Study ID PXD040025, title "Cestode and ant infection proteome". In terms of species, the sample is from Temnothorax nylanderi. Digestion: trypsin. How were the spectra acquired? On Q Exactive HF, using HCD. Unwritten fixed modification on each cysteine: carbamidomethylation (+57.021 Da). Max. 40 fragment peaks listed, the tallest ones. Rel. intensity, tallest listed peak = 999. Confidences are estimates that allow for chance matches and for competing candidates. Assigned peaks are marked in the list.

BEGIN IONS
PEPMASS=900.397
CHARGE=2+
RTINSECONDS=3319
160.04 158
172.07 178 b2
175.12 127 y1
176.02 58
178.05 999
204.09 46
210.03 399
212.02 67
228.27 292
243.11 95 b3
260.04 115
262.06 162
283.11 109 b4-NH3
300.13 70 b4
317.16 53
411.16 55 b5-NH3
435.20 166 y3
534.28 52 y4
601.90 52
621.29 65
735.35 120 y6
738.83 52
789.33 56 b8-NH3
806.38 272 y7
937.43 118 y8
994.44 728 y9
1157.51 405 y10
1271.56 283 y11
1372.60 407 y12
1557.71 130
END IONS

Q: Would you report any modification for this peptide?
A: No reportable modification.

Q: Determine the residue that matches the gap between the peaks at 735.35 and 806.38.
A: Gap 71.03: alanine (A), residue mass 71.04.

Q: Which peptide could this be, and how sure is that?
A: GNAGQTNYGMANSVMER, firm, 99%

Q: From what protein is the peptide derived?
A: Fatty acid synthase (LOC112463257, A0A6J1QTV7, Temnothorax curvispinosus), residues 1920 to 1936 (other genes whose proteins hold it: 16).